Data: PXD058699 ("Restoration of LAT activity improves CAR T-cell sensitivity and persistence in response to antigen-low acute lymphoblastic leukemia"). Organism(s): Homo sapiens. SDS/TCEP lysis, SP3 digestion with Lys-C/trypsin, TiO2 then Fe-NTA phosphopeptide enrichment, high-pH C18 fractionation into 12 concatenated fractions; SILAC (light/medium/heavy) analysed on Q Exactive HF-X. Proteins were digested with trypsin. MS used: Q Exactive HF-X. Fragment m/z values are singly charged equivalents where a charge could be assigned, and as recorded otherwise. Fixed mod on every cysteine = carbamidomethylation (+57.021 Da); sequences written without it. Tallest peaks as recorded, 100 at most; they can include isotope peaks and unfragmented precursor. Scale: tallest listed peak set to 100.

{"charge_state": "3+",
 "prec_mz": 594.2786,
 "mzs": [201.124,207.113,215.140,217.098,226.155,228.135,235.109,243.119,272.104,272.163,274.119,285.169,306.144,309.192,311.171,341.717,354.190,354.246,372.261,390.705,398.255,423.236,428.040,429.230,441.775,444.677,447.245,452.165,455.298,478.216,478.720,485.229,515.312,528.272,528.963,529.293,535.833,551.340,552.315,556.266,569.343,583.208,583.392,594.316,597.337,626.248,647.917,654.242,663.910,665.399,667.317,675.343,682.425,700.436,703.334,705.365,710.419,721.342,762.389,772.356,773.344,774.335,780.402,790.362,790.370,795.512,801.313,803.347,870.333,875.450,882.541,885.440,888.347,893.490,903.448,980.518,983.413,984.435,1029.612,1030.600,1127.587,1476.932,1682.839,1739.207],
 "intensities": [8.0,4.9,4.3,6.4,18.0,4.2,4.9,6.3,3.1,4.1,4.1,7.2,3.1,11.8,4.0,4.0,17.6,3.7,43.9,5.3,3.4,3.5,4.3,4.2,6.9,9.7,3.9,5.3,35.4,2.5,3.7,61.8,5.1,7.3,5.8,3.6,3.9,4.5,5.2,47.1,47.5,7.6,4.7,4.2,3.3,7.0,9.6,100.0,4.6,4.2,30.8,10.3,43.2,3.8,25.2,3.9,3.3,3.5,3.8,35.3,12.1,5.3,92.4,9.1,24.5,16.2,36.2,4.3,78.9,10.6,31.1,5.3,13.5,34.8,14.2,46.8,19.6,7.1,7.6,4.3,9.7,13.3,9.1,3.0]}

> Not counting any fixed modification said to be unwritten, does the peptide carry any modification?
Modified: yes (phosphorylation on S3 and phosphorylation on T11).

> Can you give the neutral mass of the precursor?
The expression (m/z − 1.00728) × 3 evaluates to 1779.814 Da.

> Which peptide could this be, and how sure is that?
RQS[Phospho]MAFSILNT[Phospho]PKK
Estimated probability: 99%

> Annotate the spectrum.
b5 at 654.242 | y6 at 780.402 | b7-H2O at 870.333 | b4-H3PO4 at 485.229 | y5-H3PO4 at 569.343 | b5-H3PO4 at 556.266 | y8 at 980.518 | y3 at 372.261 | y6-H3PO4 at 682.425 | b6 at 801.313 | y4-H3PO4 at 455.298 | y7 at 893.490 | y8-H3PO4 at 882.541 | y5 at 667.317 | b6-H3PO4 at 703.334 | b7-H3PO4 at 790.370 | b8-H2O at 983.413 | int(PK) at 226.155 | b3-H3PO4 at 354.190 | y7-H3PO4 at 795.512 | b8-H3PO4 at 903.448 | b7 at 888.347 | y9 at 1127.587 | b7++ at 444.677 | int(SI) at 201.124 | b4 at 583.208 | y9-H3PO4 at 1029.612 | b2 at 285.169 | a5 at 626.248 | y8-H3PO4++ at 441.775 | int(FS-H2O) at 217.098 | b4-H3PO4++ at 243.119 | b3 at 452.165 | y6++ at 390.705 | y9-H3PO4++ at 515.312 | int(FS-CO) at 207.113 | int(FS) at 235.109 | int(LN) at 228.135 | y6-H3PO4++ at 341.717 | y7++ at 447.245 | y6-H2O at 762.389 | y7-H3PO4++ at 398.255 | int(AFS) at 306.144

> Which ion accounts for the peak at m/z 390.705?
At m/z 390.705: y6++, corresponding to the last 6 residues (LNTPKK), charge 2+.